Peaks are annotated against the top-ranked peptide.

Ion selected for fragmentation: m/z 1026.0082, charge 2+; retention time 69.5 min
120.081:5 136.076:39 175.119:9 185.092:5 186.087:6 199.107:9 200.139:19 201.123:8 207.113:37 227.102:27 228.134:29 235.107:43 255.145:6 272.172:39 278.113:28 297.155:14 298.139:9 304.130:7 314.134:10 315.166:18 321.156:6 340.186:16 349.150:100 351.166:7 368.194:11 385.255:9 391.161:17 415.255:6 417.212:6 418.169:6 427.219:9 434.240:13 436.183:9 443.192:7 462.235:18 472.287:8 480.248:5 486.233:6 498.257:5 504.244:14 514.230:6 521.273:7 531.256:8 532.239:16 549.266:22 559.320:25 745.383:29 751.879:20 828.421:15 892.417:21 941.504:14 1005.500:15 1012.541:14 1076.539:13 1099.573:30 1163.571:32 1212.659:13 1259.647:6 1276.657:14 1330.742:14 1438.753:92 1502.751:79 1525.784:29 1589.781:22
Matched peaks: 175.119 y1 +R; 272.172 y2 +P; 385.255 y3 +L; 472.287 y4 +S; 559.320 y5 +S; 745.383 y7 +GE; 892.417 y8 +M(ox); 1005.500 y9 +L; 1076.539 y10 +A; 1163.571 y11 +S; 1276.657 y12 +L; 1502.751 y14 +PE; 751.879 y14²⁺; 1589.781 y15 +S; 235.107 b2 +AY; 349.150 b3 +N; 462.235 b4 +L; 549.266 b5 +S; 255.145 y2-NH3; 828.421 y8-CH4SO; 941.504 y9-CH4SO; 1012.541 y10-CH4SO; 1099.573 y11-CH4SO; 1212.659 y12-CH4SO; 1438.753 y14-CH4SO; 1525.784 y15-CH4SO; 531.256 b5-H2O; 532.239 b5-NH3; 207.113 a2; 321.156 a3; 434.240 a4; 521.273 a5; 185.092 internal SP; 199.107 internal PE-CO; 200.139 internal NL-CO; 201.123 internal LS; 227.102 internal PE; 228.134 internal NL; 278.113 internal YN; 297.155 internal NLS-H2O; 314.134 internal SPE; 315.166 internal NLS; 340.186 internal PEL; 427.219 internal LSPE; 498.257 internal PELSA; 136.076 imm(Y)
Match: AYNLSPELSALM(ox)GESSLPR
How sure: 99%
Other contenders: none
Modified residues: oxidation on M12; Calculated mass: 2050.0041 Da; Precursor error: -1.1 ppm; Bonds covered: 15 of 18

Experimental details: Derived from Drosophila melanogaster. Peptides were produced with trypsin as the protease. Data were collected with HCD fragmentation on Q Exactive.